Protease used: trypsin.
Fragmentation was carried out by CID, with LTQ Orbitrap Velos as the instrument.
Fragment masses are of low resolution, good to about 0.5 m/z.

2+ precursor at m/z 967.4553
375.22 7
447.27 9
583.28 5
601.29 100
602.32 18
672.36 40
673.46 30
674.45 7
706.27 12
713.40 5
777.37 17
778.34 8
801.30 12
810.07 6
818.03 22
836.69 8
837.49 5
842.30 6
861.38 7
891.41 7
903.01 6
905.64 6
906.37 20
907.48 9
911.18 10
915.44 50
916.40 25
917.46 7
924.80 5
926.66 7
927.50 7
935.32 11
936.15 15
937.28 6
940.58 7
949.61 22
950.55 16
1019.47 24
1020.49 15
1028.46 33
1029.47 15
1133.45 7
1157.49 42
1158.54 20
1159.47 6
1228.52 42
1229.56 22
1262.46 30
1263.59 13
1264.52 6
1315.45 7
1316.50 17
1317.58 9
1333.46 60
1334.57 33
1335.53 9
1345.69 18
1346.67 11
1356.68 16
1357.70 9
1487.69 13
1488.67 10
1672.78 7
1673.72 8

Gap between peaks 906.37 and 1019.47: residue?
They sit 113.10 apart, and that matches leucine or isoleucine (L/I) (residue mass 113.08).

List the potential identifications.
IWM(ox)MQAEINEAPEIDK
Match probability: 0.98

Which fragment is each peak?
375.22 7 y3
447.27 9 b3
583.28 5 y5-H2O
601.29 100 y5
602.32 18 y5 isotope
672.36 40 y6
673.46 30 none
674.45 7 none
706.27 12 b5
713.40 5 none
777.37 17 b6
778.34 8 b6 isotope
801.30 12 y7
810.07 6 none
818.03 22 y14^2
836.69 8 none
837.49 5 none
842.30 6 none
861.38 7 none
891.41 7 none
903.01 6 none
905.64 6 none
906.37 20 b7
907.48 9 b7 isotope
911.18 10 y15^2
915.44 50 y8
916.40 25 y8 isotope
917.46 7 none
924.80 5 none
926.66 7 none
927.50 7 none
935.32 11 none
936.15 15 none
937.28 6 none
940.58 7 none
949.61 22 none
950.55 16 none
1019.47 24 b8
1020.49 15 b8 isotope
1028.46 33 y9
1029.47 15 y9 isotope
1133.45 7 b9
1157.49 42 y10
1158.54 20 y10 isotope
1159.47 6 none
1228.52 42 y11
1229.56 22 y11 isotope
1262.46 30 b10
1263.59 13 b10 isotope
1264.52 6 none
1315.45 7 b11-H2O
1316.50 17 b11-NH3
1317.58 9 b11-NH3 isotope
1333.46 60 b11
1334.57 33 b11 isotope
1335.53 9 none
1345.69 18 none
1346.67 11 none
1356.68 16 y12
1357.70 9 y12 isotope
1487.69 13 y13
1488.67 10 y13 isotope
1672.78 7 b14
1673.72 8 none

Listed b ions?
b3, b5, b6, b7, b8, b9, b10, b11 and b14.

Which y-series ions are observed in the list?
y3, y5, y6, y7, y8, y9, y10, y11, y12, y13, y14 and y15.

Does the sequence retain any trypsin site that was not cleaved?
There are none.

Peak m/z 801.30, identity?
The m/z 801.30 peak is y7, meaning the last 7 residues (EAPEIDK), charge 1+.